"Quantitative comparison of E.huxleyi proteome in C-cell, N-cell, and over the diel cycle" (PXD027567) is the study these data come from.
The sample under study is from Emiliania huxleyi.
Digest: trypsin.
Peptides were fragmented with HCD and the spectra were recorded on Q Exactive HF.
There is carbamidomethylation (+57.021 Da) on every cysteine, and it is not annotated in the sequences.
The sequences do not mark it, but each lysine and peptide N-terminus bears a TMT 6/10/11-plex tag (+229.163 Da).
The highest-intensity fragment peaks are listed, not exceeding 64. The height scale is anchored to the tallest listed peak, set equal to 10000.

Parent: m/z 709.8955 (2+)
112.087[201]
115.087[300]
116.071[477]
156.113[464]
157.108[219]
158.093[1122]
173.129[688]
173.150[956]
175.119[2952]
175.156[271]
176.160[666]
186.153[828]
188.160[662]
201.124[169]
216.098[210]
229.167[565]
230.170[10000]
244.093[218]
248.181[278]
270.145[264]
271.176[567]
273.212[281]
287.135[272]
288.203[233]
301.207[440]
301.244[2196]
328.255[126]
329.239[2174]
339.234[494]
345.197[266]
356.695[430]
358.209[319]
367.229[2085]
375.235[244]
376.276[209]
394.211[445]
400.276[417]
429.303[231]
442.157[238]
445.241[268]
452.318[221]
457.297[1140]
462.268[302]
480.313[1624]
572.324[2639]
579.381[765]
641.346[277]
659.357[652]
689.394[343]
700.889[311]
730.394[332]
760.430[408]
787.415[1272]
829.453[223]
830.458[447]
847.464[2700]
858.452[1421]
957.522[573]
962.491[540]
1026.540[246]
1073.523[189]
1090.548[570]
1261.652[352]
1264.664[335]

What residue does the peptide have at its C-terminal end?
Arginine (R)

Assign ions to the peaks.
112.087 [R-NH3 immonium], 157.108 [y1-H2O], 158.093 [y1-NH3], 173.129 [internal SL-CO], 175.119 [y1], 201.124 [internal SL], 216.098 [internal SAG], 230.170 [tag ion], 244.093 [internal QD], 271.176 [y2-NH3], 287.135 [internal SAGA], 288.203 [y2], 301.244 [a1], 329.239 [b1], 345.197 [y7^2], 358.209 [y3-NH3], 375.235 [y3], 429.303 [a2], 445.241 [y4-NH3], 457.297 [b2], 462.268 [y4], 572.324 [b3], 641.346 [b4-H2O], 659.357 [b4], 689.394 [y7], 700.889 [precursor-H2O^2], 730.394 [b5], 760.430 [y8], 787.415 [b6], 829.453 [y9-H2O], 830.458 [a7], 847.464 [y9], 858.452 [b7], 957.522 [b8], 962.491 [y10], 1026.540 [b9-H2O], 1073.523 [y11-NH3], 1090.548 [y11]

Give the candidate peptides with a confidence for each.
VQDSAGAVSSLR, 99%

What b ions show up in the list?
b1, b2, b3, b4, b5, b6, b7 and b8.

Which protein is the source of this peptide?
Tic110 (Tic110, R1ELU4), residues 445 to 456 (not unique: other genes encoding it, 1).

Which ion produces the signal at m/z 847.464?
Ion: y9. m/z: 847.464. Corresponds to the last 9 residues (SAGAVSSLR), charge 1+.